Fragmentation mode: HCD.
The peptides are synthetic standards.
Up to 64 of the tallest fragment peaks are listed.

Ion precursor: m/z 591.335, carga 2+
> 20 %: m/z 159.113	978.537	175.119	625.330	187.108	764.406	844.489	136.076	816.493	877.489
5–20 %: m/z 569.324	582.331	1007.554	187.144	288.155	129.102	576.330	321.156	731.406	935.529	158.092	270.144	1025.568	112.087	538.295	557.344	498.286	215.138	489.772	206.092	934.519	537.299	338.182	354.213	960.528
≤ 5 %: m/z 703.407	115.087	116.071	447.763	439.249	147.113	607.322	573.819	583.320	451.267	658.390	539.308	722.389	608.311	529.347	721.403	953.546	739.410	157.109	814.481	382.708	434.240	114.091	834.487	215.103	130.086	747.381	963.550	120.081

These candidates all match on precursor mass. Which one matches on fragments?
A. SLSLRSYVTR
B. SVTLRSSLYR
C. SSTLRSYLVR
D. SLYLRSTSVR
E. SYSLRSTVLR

The peptide is SVTLRSSLYR (B). Matched b and y fragment ions: 7 for A, 13 for B, 2 for C, 2 for D and 3 for E.

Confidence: 99%
What each peak is: 159.113 a2, 978.537 y8-NH3, 175.119 y1, 625.330 y5, 187.108 b2, 764.406 y6-NH3, 844.489 b8, 136.076 imm. Y, 816.493 a8, 877.489 y7-NH3, 582.331 parent-H2O++, 1007.554 b9, 187.144 internal TL-CO, 288.155 b3, 321.156 y2-NH3, 731.406 b7, 158.092 y1-NH3, 270.144 b3-H2O, 112.087 imm. R-NH3, 538.295 y4, 557.344 b5, 498.286 y8++, 215.138 internal TL, 489.772 y8-NH3++, 338.182 y2, 703.407 a7, 447.763 y7++, 439.249 y7-NH3++, 607.322 y5-H2O, 451.267 y3, 539.308 y9-NH3++, 529.347 a5, 157.109 y1-H2O, 382.708 y6-NH3++, 434.240 y3-NH3